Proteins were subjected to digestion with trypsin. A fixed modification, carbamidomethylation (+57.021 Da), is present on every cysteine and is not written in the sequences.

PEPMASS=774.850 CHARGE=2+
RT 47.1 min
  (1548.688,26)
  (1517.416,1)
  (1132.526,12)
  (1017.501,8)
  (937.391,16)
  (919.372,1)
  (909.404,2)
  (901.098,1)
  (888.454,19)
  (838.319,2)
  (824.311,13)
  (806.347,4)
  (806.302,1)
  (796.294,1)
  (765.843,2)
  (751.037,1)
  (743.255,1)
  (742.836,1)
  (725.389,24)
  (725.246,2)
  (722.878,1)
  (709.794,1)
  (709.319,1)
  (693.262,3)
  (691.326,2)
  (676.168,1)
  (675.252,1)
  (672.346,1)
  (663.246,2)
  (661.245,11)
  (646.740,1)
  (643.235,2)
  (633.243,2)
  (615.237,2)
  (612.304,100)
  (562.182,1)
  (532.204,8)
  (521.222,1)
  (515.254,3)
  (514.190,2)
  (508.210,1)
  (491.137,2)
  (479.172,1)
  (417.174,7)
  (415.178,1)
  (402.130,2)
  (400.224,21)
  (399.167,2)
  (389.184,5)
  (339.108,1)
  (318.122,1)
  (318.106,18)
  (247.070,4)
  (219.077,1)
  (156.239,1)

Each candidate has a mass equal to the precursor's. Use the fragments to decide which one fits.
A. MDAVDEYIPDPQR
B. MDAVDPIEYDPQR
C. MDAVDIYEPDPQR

The answer is A.

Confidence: very high
Identified fragments: 219.077 (a2), 247.070 (b2), 318.106 (b3), 389.184 (a4), 399.167 (b4-H2O), 400.224 (y3), 415.178 (internal-AVDE), 417.174 (b4), 514.190 (b5-H2O), 515.254 (y4), 521.222 (internal-DEYI), 532.204 (b5), 612.304 (y5), 643.235 (b6-H2O), 661.245 (b6), 709.319 (y12++), 725.389 (y6), 765.843 (precursor-H2O++), 806.302 (b7-H2O), 824.311 (b7), 888.454 (y7), 919.372 (b8-H2O), 937.391 (b8), 1017.501 (y8), 1132.526 (y9), 1548.688 (precursor)